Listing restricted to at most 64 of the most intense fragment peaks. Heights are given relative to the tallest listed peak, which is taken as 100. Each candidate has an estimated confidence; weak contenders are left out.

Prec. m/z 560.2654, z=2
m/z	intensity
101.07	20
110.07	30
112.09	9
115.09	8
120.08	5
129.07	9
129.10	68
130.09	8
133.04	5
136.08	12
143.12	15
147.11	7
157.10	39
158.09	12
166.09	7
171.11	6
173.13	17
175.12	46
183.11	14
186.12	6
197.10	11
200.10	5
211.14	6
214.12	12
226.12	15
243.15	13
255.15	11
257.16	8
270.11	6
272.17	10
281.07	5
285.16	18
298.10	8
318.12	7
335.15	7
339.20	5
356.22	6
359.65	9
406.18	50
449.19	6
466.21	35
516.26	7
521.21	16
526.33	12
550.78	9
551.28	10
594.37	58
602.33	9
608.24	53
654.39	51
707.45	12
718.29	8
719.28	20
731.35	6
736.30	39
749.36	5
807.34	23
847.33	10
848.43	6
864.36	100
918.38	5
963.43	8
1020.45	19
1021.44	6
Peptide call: VGVGAQSDAC[+57.0215]R 99%
Theoretical neutral mass: 1118.5139 Da | Precursor mass error: +2.1 ppm | Bond coverage: 10 of 10 | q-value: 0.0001 | Protein: alcohol dehydrogenase (NADP(+)) (NCU08402, Q7SC51) | Position in protein: 93-103 | Species: Neurospora crassa | Precursor neutral mass: 1118.516 Da
Fragment annotation:
101.07,Q immonium
112.09,R-NH3 immonium
129.07,internal GA
129.10,a_2
133.04,C(cam) immonium
157.10,b_2
158.09,y_1-NH3
175.12,y_1
200.10,internal AQ
214.12,internal GVG
285.16,internal GVGA
318.12,y_2-NH3
335.15,y_2
359.65,y_6-H2O(2+)
406.18,y_3
521.21,y_4
608.24,y_5
718.29,y_6-H2O
719.28,y_6-NH3
736.30,y_6
807.34,y_7
847.33,y_8-NH3
864.36,y_8
963.43,y_9
1020.45,y_10

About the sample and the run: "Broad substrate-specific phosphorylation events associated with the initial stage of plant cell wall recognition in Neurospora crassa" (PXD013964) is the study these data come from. Sample organism: Neurospora crassa. Sample conditions: strain: FGSC 2489; genotype: wild type; medium: Vogel's salts, pre-grown on 2% sucrose; treatment: glucomannodextrins; dose: 2 mM; time: 2 minute. Proteins were digested with trypsin. MS/MS acquired on Q Exactive.